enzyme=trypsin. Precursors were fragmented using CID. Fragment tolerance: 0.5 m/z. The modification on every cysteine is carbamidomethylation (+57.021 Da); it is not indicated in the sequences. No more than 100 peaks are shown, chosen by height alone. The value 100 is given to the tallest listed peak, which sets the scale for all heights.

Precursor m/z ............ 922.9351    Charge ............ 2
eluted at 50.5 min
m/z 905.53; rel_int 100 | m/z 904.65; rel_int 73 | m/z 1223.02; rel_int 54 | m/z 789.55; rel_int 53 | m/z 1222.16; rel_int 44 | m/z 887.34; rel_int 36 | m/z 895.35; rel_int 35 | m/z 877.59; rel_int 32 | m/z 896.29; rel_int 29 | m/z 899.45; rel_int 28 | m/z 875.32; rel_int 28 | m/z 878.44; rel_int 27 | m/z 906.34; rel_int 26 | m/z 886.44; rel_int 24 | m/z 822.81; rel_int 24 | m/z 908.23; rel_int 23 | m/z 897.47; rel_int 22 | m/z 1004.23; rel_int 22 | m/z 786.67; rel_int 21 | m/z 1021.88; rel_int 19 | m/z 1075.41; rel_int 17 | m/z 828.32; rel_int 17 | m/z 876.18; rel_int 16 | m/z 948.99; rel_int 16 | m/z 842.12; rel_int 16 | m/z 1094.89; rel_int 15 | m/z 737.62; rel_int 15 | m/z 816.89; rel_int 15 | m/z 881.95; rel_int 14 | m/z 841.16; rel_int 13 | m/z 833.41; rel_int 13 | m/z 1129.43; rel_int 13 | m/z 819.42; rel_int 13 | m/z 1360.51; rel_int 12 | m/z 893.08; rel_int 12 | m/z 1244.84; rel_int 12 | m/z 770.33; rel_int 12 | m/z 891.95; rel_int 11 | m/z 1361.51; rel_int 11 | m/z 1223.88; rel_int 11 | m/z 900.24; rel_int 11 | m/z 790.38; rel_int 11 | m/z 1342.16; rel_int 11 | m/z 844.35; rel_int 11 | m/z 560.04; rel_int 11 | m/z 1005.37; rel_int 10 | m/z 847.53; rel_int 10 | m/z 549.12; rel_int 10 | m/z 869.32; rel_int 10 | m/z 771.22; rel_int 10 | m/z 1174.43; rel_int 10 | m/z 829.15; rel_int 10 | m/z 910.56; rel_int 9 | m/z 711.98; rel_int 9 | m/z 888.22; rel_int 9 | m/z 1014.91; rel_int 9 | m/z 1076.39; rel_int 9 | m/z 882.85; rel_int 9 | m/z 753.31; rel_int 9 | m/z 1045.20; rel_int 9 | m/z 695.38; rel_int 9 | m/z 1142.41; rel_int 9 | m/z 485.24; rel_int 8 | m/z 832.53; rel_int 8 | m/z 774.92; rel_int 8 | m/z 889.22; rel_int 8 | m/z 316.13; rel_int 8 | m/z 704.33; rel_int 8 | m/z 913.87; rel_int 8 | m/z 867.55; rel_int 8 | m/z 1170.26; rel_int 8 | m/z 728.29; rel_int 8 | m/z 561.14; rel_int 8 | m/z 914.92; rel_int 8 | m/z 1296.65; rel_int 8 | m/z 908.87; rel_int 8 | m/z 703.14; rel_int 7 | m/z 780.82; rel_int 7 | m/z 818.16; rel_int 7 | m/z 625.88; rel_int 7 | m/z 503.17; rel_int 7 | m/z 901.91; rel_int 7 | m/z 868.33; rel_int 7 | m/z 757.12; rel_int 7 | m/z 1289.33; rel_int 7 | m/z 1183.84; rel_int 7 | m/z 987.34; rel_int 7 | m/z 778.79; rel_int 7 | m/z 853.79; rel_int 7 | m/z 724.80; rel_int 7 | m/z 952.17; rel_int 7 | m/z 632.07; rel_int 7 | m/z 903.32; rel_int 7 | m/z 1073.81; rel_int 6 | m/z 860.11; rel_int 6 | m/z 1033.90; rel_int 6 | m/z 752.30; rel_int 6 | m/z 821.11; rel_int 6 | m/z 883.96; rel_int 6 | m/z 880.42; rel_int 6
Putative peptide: TGNVIADVAEGDAEDVNR
Confidence: 90%
Not ruled out: none in contention
Mods: none | Chemical formula: C74H121N23O32 | Mass error: +0.5 ppm | Bonds covered: 9 of 17 | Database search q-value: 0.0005 | Neutral mass: 1843.856 Da | Order not fixed by the main ion series: T1-I5, A6-D7, D15-R18
Assigned peaks: b5 (485.24), y4 (503.17), y5 (632.07), y6 (703.14), b8-H2O (752.30), b8-NH3 (753.31), b8 (770.33), y7 (818.16), y8 (875.32), y8 13C (876.18), p-H2O 2+ (913.87), y9-NH3 (987.34), y9 (1004.23), y9 13C (1005.37), y10 (1075.41), y10 13C (1076.39), b12 (1142.41), y11 (1174.43), y13 (1360.51), y13 13C (1361.51)